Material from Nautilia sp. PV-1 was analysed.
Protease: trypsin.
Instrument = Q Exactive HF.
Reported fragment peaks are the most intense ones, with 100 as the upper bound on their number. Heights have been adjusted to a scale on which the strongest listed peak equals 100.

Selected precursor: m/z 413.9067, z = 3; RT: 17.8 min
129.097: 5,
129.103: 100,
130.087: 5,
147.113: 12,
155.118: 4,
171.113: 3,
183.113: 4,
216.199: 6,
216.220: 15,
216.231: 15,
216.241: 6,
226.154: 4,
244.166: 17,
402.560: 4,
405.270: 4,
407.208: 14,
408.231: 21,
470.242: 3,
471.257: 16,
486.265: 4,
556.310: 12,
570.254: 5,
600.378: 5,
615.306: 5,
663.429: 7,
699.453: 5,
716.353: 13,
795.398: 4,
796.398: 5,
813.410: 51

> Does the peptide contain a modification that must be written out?
None.

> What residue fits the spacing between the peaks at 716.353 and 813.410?
The observed gap, 97.057, agrees with the residue mass of proline (P), 97.053.

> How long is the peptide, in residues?
It has 11 residues.

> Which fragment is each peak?
147.113 = y1, 244.166 = y2, 486.265 = y4, 615.306 = y5, 716.353 = y6, 813.410 = y7, 407.208 = y7²⁺, 471.257 = y8²⁺, 556.310 = y10²⁺, 129.103 = y1-H2O, 130.087 = y1-NH3, 226.154 = y2-H2O, 795.398 = y7-H2O, 183.113 = b2-NH3, 408.231 = prec-NH3³⁺, 171.113 = int(AV), 570.254 = int(PTEQN)

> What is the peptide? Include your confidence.
KAVKPTEQNPK - confident

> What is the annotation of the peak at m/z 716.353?
The peak at m/z 716.353 is the ion y6, which here means the last 6 residues (TEQNPK), charge 1+.

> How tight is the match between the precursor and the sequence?
m/z calculated: 413.9067. Resulting error: 0.0 ppm.